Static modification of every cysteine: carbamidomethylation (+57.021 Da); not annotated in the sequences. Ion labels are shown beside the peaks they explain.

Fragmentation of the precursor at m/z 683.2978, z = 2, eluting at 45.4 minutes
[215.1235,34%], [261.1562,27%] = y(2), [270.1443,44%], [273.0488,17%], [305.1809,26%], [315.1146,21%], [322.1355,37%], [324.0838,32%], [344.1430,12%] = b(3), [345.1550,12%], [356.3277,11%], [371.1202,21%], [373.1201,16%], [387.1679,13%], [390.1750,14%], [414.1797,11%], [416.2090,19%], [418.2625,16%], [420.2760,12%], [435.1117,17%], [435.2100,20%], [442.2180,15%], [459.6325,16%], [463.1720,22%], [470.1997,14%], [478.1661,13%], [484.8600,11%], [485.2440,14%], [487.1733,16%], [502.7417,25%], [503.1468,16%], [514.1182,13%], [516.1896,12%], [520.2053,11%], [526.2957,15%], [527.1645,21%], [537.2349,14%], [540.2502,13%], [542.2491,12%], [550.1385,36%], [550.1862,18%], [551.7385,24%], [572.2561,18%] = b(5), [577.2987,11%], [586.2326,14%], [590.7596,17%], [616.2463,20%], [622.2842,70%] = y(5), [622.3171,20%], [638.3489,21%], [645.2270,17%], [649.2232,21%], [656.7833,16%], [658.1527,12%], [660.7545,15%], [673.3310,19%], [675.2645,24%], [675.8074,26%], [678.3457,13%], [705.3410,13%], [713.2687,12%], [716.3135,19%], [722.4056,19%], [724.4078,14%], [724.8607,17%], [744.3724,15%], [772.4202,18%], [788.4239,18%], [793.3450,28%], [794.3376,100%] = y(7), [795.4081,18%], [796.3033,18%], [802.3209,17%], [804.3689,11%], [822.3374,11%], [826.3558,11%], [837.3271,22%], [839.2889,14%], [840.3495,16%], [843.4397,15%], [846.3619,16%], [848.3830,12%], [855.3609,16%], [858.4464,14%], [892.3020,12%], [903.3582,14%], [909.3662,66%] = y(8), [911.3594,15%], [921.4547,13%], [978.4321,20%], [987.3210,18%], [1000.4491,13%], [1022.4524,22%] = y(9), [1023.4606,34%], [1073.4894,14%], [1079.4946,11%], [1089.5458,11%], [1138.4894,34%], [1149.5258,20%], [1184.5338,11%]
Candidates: {"EVDLDGDM[+15.9949]DVNK": 0.90}
Precursor error: +3.3 ppm | Bonds covered: 5 of 11 | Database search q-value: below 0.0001 | Protein: Probable proline dehydrogenase, mitochondrial (SPCC70.03c, O74524) | Position in protein: 136-147 | Order not fixed by the main ion series: E1-D3, G6-D7, M8-V10, N11-K12

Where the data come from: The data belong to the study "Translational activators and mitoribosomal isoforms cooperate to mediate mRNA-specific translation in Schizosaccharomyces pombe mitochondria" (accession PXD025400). Sample species: Schizosaccharomyces pombe 927. Anti-cMyc immunoprecipitation from mitochondria (Mg2+), short SDS-PAGE migration, Coomassie staining, in-gel trypsin digestion; nanoElute C18 Aurora column 100 min gradient, timsTOF Pro PASEF DDA, m/z 100-1700. enzyme=trypsin. Acquired on timsTOF Pro.